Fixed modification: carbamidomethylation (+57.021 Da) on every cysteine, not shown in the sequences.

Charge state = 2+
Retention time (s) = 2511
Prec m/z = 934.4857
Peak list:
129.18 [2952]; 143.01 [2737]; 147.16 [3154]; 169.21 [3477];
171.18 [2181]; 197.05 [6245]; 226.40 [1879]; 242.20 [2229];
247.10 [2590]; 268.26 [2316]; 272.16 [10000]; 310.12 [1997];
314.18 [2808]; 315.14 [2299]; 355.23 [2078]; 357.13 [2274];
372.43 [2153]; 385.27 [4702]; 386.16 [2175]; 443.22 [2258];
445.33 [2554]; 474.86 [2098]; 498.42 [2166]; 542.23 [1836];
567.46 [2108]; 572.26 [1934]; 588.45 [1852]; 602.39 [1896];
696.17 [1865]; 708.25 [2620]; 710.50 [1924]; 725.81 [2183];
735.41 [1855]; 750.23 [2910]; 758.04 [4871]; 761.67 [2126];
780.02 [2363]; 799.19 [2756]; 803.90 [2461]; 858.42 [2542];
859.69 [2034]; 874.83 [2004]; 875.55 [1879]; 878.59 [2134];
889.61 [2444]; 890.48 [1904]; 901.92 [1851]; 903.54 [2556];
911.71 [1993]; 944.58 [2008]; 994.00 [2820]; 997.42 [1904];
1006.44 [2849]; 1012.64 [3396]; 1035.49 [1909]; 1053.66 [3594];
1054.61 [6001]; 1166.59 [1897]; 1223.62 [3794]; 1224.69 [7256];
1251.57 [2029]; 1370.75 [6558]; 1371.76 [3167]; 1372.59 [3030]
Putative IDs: {"AAEILFGLGFDKEMQAK": 0.99}
Elemental formula: C85H134N20O25S | Precursor error: +1.0 ppm | From protein: ABC transporter F family member 1 (ABCF1, Q9FJH6) | Location: 192-208
Identified fragments:
y1-H2O: 129.18
b2: 143.01
y1: 147.16
b3: 272.16
b4: 385.27
b5: 498.42
y14^2+: 799.19
y9-H2O: 1035.49
y9: 1053.66
y10: 1166.59
y11: 1223.62
y12: 1370.75
y12 13C: 1371.76

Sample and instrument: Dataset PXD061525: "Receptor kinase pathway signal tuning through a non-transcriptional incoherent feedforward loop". Sample from Arabidopsis thaliana. Conditions of this sample: treatment: mock; material: seedlings; time: 2 h treatment; extract: anti-GFP immunoprecipitate, MAKR5 gel band 60-100 kDa. Protease used: trypsin. Source instrument: Orbitrap Fusion. Fragment tolerance: 0.5 m/z.